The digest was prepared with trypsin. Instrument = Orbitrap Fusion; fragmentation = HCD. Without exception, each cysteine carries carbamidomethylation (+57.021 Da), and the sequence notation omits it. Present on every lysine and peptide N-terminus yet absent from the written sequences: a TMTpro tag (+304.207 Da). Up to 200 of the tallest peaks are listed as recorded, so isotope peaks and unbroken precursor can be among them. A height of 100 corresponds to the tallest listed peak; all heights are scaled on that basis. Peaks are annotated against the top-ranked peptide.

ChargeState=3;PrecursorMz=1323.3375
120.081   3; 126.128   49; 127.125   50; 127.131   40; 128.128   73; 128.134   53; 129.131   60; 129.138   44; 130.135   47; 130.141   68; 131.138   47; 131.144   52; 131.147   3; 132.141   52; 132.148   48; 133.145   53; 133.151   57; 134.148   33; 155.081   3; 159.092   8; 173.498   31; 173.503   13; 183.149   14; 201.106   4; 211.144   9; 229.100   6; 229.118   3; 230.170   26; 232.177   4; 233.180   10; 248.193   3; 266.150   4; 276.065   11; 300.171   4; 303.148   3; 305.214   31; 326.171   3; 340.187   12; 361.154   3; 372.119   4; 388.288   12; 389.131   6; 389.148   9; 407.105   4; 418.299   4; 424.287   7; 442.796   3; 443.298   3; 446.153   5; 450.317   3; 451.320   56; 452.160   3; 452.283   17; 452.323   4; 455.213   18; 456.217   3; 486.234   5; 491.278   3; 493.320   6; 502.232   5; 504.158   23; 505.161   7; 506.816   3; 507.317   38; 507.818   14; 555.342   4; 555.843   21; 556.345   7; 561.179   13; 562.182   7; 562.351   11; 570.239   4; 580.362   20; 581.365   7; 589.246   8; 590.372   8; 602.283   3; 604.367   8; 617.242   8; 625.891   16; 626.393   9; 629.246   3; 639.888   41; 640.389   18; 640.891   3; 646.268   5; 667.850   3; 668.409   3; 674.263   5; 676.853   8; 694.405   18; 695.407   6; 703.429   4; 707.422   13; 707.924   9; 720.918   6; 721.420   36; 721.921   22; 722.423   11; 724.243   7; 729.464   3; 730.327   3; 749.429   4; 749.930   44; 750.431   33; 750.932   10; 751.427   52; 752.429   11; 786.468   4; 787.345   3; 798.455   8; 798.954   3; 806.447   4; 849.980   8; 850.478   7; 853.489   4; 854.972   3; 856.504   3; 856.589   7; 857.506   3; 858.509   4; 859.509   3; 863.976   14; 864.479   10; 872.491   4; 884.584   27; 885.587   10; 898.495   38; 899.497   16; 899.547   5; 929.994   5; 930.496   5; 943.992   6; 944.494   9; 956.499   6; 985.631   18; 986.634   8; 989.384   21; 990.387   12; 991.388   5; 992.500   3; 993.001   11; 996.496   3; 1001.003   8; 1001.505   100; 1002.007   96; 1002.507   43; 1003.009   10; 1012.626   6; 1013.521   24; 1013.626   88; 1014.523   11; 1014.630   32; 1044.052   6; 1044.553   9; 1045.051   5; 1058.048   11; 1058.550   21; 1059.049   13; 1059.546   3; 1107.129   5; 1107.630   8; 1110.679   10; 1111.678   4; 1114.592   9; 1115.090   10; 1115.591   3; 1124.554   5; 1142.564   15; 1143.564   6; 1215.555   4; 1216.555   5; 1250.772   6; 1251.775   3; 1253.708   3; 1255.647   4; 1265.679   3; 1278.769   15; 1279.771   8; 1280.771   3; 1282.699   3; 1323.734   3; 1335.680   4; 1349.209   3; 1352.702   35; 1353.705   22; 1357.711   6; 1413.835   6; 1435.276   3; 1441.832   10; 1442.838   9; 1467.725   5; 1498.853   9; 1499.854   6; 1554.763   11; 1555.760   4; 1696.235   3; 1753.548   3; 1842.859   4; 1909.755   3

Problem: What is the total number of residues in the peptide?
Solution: Number of residues: 26.

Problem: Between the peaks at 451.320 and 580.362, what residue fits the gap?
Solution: The gap equals 129.042 and corresponds to glutamate (E), which has a residue mass of 129.043.

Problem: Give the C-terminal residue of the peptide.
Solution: The residue is lysine (K).

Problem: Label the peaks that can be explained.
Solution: 120.081 immonium F, 126.128 reporter ion, 127.125 reporter ion, 127.131 reporter ion, 128.128 reporter ion, 128.134 reporter ion, 129.131 reporter ion, 129.138 reporter ion, 130.135 reporter ion, 130.141 reporter ion, 131.138 reporter ion, 131.144 reporter ion, 131.147 reporter ion, 132.141 reporter ion, 132.148 reporter ion, 133.145 reporter ion, 133.151 reporter ion, 134.148 reporter ion, 155.081 internal GP, 159.092 immonium W, 183.149 internal PL-28, 201.106 internal PM-28, 211.144 internal PL, 229.100 internal PM, 229.118 internal DI, 266.150 internal PPA, 276.065 internal CD, 300.171 internal LW, 305.214 whole tag, 326.171 internal DPL, 340.187 internal PLE, 389.131 internal PMC, 389.148 internal CDI, 407.105 internal MCD, 424.287 a1, 442.796 b2^2, 443.298 b2^2 iso1, 446.153 internal GPMC, 451.320 y1, 452.283 b1, 452.323 y1 iso1, 455.213 internal DPLE, 456.217 internal DPLE iso1, 486.234 internal PPAYG, 502.232 internal CDIL, 504.158 internal PMCD, 505.161 internal PMCD iso1, 507.317 b3^2, 507.818 b3^2 iso1, 555.843 b4^2, 556.345 b4^2 iso1, 562.351 y2-18, 580.362 y2, 581.365 y2 iso1, 602.283 internal PLEDF, 604.367 b5^2, 617.242 internal PMCDI, 639.888 b6^2, 640.389 b6^2 iso1, 640.891 b6^2 iso2, 667.850 y9-18^2, 676.853 y9^2, 694.405 y3, 695.407 y3 iso1, 721.420 b7^2, 721.921 b7^2 iso1, 722.423 b7^2 iso2, 730.327 internal PMCDIL, 749.930 b8^2, 750.431 b8^2 iso1, 750.932 b8^2 iso2, 751.427 y4, 752.429 y4 iso1, 798.455 b9^2, 798.954 b9^2 iso1, 854.972 b10-18^2, 856.589 a2, 863.976 b10^2, 864.479 b10^2 iso1, 884.584 b2, 885.587 b2 iso1, 898.495 y5, 899.497 y5 iso1, 943.992 b11^2, 944.494 b11^2 iso1, 985.631 a3, 986.634 a3 iso1, 992.500 b12-18^2, 993.001 b12-17^2, 996.496 y6-17, 1001.505 b12^2, 1002.007 b12^2 iso1, 1002.507 b12^2 iso2, 1003.009 b12^2 iso3, 1013.521 y6, 1013.626 b3, 1014.523 y6 iso1, 1014.630 b3 iso1, 1058.048 b13^2, 1058.550 b13^2 iso1, 1059.049 b13^2 iso2, 1059.546 b13^2 iso3, 1110.679 b4, 1111.678 b4 iso1, 1114.592 b14^2, 1115.090 b14^2 iso1, 1115.591 b14^2 iso2, 1124.554 y7-18, 1142.564 y7, 1143.564 y7 iso1, 1250.772 a6, 1251.775 a6 iso1, 1255.647 y8, 1278.769 b6, 1279.771 b6 iso1, 1280.771 b6 iso2, 1335.680 y9-17, 1352.702 y9, 1353.705 y9 iso1, 1413.835 a7, 1441.832 b7, 1442.838 b7 iso1, 1467.725 y10, 1498.853 b8, 1499.854 b8 iso1, 1554.763 y11, 1555.760 y11 iso1

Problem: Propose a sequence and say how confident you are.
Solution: FKEPPAYGPMCDILWSDPLEDFGNEK (high)